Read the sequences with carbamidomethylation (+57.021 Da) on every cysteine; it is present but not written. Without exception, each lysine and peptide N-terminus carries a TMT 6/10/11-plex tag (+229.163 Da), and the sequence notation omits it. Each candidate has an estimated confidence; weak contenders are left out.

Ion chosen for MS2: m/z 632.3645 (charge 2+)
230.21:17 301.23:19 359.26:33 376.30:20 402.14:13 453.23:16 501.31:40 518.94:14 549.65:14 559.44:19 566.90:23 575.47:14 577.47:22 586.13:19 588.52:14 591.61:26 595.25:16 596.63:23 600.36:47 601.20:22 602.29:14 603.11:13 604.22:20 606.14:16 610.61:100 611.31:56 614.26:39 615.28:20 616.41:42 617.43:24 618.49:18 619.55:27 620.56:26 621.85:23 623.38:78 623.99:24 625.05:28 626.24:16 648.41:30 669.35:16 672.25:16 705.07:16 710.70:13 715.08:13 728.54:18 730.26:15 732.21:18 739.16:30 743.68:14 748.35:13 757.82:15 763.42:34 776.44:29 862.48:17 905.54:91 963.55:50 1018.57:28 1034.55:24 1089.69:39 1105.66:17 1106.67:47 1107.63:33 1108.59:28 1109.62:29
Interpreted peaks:
359.26 y3
616.41 y5
763.42 y6
862.48 y7
963.55 y8
301.23 b1
402.14 b2
501.31 b3
648.41 b4
776.44 b5
905.54 b6
1018.57 b7
1089.69 b8
623.38 p-H2O 2+
Possible peptides:
  ATVFQELAR: 0.99
Modifications: only the fixed ones
Chemical formula: C54[13C]4H95N14[15N]O16
Calculated monoisotopic mass: 1262.7186 Da
Error: -3.3 ppm
Intensity explained: 32%
Bond coverage: 8 of 8
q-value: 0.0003
Protein match: 2-oxo-4-hydroxy-4-carboxy-5-ureidoimidazoline decarboxylase (Urad, M0RCU5)
Residues: 129-137
Organism: Rattus norvegicus
Observed mass: 1262.714 Da

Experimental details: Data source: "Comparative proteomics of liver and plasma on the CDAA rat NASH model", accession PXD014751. Origin (species): Rattus norvegicus. Sample conditions: strain: Han Wistar (RjHan:WI); time: 12 weeks on diet; diet: CDAA and CSAA animals mixed in one TMT plex. Digestion of the proteins employed trypsin. How were the spectra acquired? On Orbitrap Fusion Lumos, using CID. Expect fragment mass errors of up to 0.5 m/z.